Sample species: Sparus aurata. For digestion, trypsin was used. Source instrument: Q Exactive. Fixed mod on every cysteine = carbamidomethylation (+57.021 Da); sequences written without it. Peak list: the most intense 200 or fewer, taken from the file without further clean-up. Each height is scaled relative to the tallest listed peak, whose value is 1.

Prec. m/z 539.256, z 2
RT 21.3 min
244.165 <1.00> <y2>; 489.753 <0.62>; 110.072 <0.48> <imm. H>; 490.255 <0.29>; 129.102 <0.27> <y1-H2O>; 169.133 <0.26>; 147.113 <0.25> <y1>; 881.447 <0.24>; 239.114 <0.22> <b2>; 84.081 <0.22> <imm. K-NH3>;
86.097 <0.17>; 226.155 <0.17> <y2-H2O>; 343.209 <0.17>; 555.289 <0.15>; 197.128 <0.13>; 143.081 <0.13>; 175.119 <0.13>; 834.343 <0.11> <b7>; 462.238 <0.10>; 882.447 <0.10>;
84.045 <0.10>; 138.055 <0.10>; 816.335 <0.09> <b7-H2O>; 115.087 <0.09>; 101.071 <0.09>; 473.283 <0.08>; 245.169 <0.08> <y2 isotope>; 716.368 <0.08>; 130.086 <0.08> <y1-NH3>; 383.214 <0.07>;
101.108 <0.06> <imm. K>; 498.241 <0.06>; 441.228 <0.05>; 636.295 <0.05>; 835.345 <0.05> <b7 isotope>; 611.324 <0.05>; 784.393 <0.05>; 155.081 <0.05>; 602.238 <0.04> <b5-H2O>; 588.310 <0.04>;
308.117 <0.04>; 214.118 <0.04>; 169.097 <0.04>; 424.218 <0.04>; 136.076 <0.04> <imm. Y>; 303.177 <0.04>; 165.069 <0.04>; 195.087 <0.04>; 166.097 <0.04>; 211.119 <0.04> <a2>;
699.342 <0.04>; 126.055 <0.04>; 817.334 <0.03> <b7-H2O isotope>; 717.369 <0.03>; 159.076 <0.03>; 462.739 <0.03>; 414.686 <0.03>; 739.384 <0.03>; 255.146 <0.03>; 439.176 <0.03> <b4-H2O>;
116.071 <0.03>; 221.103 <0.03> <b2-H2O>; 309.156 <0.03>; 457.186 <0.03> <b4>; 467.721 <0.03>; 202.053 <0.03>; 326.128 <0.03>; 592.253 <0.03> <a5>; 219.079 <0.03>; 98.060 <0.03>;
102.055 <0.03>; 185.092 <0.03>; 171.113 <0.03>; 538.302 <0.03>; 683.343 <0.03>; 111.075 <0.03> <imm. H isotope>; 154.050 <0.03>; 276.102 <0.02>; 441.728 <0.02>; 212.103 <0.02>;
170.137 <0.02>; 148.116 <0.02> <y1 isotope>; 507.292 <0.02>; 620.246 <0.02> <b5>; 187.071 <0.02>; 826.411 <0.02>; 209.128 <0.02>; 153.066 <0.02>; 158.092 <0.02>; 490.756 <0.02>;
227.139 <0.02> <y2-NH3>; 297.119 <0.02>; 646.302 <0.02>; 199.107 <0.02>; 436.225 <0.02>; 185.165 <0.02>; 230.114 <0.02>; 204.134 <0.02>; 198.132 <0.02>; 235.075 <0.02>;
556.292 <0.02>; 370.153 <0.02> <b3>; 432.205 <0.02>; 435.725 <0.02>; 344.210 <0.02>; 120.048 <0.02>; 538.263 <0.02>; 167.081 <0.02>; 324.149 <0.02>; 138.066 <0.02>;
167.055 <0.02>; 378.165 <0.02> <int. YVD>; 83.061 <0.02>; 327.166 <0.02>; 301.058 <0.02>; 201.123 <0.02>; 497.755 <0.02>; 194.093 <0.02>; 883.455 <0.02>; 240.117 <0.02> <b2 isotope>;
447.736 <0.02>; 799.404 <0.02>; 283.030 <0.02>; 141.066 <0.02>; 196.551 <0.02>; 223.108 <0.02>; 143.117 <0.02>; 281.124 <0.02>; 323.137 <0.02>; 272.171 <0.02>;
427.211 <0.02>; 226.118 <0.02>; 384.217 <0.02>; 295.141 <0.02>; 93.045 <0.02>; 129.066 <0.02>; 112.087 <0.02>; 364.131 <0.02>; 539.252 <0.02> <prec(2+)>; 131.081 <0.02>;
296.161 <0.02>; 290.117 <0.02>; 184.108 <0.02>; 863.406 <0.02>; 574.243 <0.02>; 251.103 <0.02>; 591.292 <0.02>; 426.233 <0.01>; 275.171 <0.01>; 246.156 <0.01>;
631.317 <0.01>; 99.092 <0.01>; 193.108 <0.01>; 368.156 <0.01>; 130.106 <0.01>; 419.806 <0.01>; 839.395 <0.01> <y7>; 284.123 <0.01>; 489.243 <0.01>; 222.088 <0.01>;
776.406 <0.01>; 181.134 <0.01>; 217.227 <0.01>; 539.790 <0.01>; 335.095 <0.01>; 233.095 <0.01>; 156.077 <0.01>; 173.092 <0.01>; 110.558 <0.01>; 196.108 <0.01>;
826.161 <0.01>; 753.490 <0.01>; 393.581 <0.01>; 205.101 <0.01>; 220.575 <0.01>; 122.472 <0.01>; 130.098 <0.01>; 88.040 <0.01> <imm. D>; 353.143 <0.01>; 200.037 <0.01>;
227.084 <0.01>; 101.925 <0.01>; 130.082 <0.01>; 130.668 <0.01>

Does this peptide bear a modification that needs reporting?
Negative.

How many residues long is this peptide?
A total of 9 residues.

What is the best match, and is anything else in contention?
HTMSYVDPK
Estimated probability: 0.99

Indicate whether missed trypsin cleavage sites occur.
None were missed.

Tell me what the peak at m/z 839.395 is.
The signal at m/z 839.395 is annotated y7: the last 7 residues (MSYVDPK), charge 1+.